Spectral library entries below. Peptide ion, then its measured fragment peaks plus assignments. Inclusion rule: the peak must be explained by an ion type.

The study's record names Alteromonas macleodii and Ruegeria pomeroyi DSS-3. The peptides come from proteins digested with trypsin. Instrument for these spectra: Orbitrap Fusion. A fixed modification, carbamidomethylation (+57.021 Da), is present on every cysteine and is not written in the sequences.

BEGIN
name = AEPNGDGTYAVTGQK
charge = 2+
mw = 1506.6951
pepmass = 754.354
| mz | Relative (%) | label |
| --- | --- | --- |
| 173.092 | 34 | a2+ |
| 184.108 | 17 | int PN-CO |
| 201.087 | 21 | b2+ |
| 212.103 | 58 | int PN |
| 257.161 | 3 | y2-H2O+ |
| 258.144 | 3 | y2-NH3+ |
| 269.124 | 21 | int PNG |
| 275.173 | 8 | y2+ |
| 287.136 | 8 | int TGQ |
| 315.165 | 3 | y3-NH3+ |
| 332.191 | 28 | y3+ |
| 384.151 | 38 | int PNGD |
| 393.174 | 3 | int GTYA |
| 416.217 | 4 | y4-NH3+ |
| 433.240 | 70 | y4+ |
| 532.309 | 25 | y5+ |
| 542.217 | 3 | int PNGDGT |
| 603.344 | 35 | y6+ |
| 645.310 | 18 | y13-H2O++ |
| 645.805 | 36 | y13-NH3++ |
| 654.314 | 100 | y13++ |
| 766.407 | 30 | y7+ |
| 867.460 | 12 | y8+ |
| 906.458 | 4 | y9-H2O+ |
| 924.478 | 47 | y9+ |
| 1039.519 | 14 | y10+ |
| 1079.508 | 3 | y11-NH3+ |
| 1096.528 | 57 | y11+ |
| 1193.561 | 4 | y12-NH3+ |
| 1210.563 | 48 | y12+ |
| 1307.622 | 25 | y13+ |
END
ID confidence: very strong, 99%